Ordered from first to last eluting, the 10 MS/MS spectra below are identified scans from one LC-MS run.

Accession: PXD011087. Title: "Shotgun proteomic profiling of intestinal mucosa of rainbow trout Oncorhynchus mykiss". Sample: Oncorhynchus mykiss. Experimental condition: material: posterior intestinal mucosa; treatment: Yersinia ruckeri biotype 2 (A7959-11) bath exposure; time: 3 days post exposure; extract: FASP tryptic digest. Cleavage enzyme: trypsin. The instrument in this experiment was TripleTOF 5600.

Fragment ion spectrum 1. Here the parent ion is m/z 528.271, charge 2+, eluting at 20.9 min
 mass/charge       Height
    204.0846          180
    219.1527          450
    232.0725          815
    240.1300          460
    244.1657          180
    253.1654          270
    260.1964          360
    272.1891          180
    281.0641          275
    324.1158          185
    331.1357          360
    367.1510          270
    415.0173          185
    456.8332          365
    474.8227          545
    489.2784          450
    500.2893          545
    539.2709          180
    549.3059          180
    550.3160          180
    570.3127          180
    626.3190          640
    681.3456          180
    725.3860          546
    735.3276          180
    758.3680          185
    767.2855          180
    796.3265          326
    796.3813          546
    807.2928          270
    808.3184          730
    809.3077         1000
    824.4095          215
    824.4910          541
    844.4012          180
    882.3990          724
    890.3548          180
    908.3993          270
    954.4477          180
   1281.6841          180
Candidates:
* AC[+57.0215]VVHGGDLK	good
Elemental formula: C44H74N14O14S; Matched intensity: 22%; Order not shown by the fragments: A1-C2, H5-D8, L9-K10
Assigned peaks:
232.0725,b2
260.1964,y2
331.1357,b3
626.3190,y6
725.3860,y7
796.3265,b8

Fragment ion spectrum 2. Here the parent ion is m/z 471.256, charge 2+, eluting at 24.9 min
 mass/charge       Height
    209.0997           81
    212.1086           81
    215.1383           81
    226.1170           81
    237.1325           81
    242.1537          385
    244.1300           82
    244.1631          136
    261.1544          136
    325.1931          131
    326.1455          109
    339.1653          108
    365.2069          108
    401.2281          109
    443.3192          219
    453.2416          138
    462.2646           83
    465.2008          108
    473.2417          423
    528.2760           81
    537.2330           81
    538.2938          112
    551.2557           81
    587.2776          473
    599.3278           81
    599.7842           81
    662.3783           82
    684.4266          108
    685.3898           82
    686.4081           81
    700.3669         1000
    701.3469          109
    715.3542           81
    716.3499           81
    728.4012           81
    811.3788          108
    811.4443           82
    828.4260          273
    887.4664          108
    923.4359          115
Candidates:
* IQINPDNK	firm
Elemental formula: C40H68N12O14; Matched intensity: 47%; Taxon: Oncorhynchus mykiss; Order not shown by the fragments: P5-D6, N7-K8
Assigned peaks:
242.1537,b2
244.1300,y2-NH3
261.1544,y2
473.2417,y4
587.2776,y5
700.3669,y6
811.3788,y7-NH3
828.4260,y7

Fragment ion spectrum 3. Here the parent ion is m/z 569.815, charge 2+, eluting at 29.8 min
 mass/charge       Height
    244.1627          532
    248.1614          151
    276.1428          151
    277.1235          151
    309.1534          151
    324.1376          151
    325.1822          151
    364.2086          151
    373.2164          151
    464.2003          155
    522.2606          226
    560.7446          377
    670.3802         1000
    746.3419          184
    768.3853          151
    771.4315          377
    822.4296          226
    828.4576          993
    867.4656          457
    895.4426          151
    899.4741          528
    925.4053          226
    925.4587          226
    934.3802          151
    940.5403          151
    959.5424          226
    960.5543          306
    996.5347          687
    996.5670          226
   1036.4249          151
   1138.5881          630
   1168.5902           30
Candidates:
* AAPAGTPLSPTR	good
Elemental formula: C49H83N15O16; Matched intensity: 39%; Taxon: Oncorhynchus mykiss; Order not shown by the fragments: P7-S9, P10-R12
Assigned peaks:
373.2164,y3
670.3802,y6
771.4315,y7
828.4576,y8
899.4741,y9
996.5347,y10

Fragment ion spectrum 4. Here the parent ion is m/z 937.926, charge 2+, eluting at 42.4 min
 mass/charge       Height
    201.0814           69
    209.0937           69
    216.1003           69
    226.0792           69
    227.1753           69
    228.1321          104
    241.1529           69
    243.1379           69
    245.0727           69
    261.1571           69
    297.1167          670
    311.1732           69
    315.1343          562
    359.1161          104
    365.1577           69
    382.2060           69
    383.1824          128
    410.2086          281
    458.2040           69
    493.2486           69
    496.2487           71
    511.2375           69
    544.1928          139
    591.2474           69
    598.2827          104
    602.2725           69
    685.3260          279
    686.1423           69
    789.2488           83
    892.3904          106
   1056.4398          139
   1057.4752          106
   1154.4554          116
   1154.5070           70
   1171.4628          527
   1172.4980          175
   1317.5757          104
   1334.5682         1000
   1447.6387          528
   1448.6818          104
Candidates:
* EANLLYDENQSSSYNK	firm
Elemental formula: C79H119N21O32; Matched intensity: 66%; Order not shown by the fragments: E1-N3, E8-Q10, S12-Y14, N15-K16
Assigned peaks:
216.1003,int. QS
227.1753,int. LL
261.1571,y2
297.1167,b3-H2O
315.1343,b3
410.2086,b4-H2O
493.2486,y4-H2O
598.2827,y5
685.3260,y6
1056.4398,y9
1154.4554,y10-NH3
1171.4628,y10
1334.5682,y11
1447.6387,y12

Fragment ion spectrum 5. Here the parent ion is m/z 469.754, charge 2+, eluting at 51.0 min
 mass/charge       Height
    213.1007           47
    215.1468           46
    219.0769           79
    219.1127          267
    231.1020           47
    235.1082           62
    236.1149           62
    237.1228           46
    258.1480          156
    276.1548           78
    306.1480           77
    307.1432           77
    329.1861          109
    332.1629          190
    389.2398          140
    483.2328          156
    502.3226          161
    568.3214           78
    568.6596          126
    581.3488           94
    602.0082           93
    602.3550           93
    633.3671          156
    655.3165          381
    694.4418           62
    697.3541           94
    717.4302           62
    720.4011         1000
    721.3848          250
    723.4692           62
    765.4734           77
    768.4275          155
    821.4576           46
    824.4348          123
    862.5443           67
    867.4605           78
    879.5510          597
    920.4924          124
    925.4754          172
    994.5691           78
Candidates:
* AFSMIIEK	firm
Elemental formula: C43H71N9O12S; Matched intensity: 39%; Order not shown by the fragments: E7-K8
Assigned peaks:
219.1127,b2
258.1480,y2-H2O
276.1548,y2
306.1480,b3
332.1629,int. SMI
389.2398,y3
502.3226,y4
633.3671,y5
720.4011,y6
867.4605,y7

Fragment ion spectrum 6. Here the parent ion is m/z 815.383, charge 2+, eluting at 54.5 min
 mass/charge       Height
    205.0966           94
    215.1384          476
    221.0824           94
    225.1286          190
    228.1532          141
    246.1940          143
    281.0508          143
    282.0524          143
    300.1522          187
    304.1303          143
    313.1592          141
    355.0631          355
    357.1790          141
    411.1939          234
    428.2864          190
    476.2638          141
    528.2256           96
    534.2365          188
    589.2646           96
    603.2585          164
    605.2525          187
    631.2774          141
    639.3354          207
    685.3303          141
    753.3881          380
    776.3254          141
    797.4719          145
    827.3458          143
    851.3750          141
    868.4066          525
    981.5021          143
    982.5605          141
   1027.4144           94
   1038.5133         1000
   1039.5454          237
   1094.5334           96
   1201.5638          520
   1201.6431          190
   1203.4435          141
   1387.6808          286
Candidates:
* ELGEYGLDNYTEVK	firm
Elemental formula: C72H108N16O27; Matched intensity: 50%; Order not shown by the fragments: E1-G3, T11-K14
Assigned peaks:
215.1384,a2
300.1522,b3
411.1939,b4-H2O
476.2638,y4
631.2774,b6-H2O
639.3354,y5
685.3303,y12-H2O++
753.3881,y6
851.3750,y7-NH3
868.4066,y7
981.5021,y8
1038.5133,y9
1201.5638,y10

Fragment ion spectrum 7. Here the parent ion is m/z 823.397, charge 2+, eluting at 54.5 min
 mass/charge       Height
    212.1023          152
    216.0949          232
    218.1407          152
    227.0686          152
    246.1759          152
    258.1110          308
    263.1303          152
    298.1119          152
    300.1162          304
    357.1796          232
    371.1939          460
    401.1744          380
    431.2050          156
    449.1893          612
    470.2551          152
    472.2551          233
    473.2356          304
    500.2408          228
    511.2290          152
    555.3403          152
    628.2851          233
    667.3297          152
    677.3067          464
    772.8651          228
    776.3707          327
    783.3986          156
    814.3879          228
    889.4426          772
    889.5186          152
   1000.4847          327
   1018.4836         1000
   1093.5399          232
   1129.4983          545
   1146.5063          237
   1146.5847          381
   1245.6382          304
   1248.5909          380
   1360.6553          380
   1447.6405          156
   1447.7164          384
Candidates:
* TPSDVQELVLDNC[+57.0215]R	firm
Elemental formula: C67H112N20O26S; Matched intensity: 53%; Order not shown by the fragments: P2-S3, L10-D11, N12-R14
Assigned peaks:
300.1162,int. PSD
371.1939,int. QEL
401.1744,b4
449.1893,y3
500.2408,b5
628.2851,b6
677.3067,y5
772.8651,y13++
776.3707,y6
814.3879,precursor-H2O++
889.4426,y7
1000.4847,y8-H2O
1018.4836,y8
1245.6382,y10
1360.6553,y11

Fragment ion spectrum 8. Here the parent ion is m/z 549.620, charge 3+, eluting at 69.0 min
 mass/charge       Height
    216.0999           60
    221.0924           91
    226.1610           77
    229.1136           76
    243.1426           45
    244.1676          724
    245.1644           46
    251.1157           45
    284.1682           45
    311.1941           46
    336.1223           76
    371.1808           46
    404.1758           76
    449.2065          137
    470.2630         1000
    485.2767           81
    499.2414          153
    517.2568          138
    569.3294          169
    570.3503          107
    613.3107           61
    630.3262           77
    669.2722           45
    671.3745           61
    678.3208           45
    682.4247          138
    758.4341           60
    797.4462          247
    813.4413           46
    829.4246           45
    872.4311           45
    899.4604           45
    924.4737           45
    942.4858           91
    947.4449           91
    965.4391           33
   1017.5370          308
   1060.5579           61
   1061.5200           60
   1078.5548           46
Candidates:
* GMNTLIGYDLVPEPK	good
Elemental formula: C74H119N17O23S; Matched intensity: 75%; Order not shown by the fragments: G1-L5, G7-Y8, P12-E13, P14-K15
Assigned peaks:
216.0999,int. NT
221.0924,int. GY
244.1676,y2
336.1223,int. GYD
449.2065,int. IGYD
470.2630,y4
499.2414,b5-H2O
517.2568,b5
569.3294,y5
613.3107,b6-NH3
630.3262,b6
682.4247,y6
797.4462,y7
942.4858,y8-H2O
947.4449,b9-H2O
965.4391,b9
1017.5370,y9
1061.5200,b10-NH3

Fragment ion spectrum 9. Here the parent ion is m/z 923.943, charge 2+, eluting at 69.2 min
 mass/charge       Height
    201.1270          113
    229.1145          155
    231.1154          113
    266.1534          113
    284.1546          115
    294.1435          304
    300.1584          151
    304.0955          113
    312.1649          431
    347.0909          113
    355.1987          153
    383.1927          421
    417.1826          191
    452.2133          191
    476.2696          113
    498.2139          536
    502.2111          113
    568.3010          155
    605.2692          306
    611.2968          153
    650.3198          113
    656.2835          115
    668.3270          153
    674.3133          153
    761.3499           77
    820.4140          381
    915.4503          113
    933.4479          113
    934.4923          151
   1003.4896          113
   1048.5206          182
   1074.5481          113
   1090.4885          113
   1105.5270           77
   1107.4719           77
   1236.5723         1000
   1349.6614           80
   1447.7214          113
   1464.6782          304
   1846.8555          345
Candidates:
* [-17.0265]-QSLADLGMDISKEEAEK	good
Elemental formula: C77H127N19O31S; Matched intensity: 55%; Order not shown by the fragments: Q1-A4, D9-I10, S11-K12, E13-K17
Assigned peaks:
294.1435,b3-H2O
304.0955,int. GMD
355.1987,a4
383.1927,b4
417.1826,int. DLGM
498.2139,b5
605.2692,y5
611.2968,b6
650.3198,b7-H2O
668.3270,b7
820.4140,y7
1048.5206,y9
1236.5723,y11
1349.6614,y12
1464.6782,y13

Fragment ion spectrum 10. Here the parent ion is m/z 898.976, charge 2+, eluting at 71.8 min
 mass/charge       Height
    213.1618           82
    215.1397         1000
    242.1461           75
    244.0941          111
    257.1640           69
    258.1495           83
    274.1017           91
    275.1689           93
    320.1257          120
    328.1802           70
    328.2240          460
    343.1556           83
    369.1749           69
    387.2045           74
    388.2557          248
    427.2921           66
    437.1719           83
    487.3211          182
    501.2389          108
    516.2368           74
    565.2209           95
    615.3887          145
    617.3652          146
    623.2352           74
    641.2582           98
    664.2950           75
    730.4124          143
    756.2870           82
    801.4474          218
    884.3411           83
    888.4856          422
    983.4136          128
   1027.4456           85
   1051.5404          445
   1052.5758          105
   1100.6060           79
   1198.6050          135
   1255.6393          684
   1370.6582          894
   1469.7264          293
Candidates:
* TLLVDGFYSADQVLQK	firm
Elemental formula: C82H129N19O26; Matched intensity: 77%; Order not shown by the fragments: T1-L2, Q15-K16
Assigned peaks:
213.1618,int. LV
215.1397,b2
244.0941,int. DQ
258.1495,y2-NH3
274.1017,int. SAD
275.1689,y2
320.1257,int. DGF
328.2240,b3
388.2557,y3
427.2921,b4
487.3211,y4
615.3887,y5
730.4124,y6
801.4474,y7
888.4856,y8
1051.5404,y9
1198.6050,y10
1255.6393,y11
1370.6582,y12
1469.7264,y13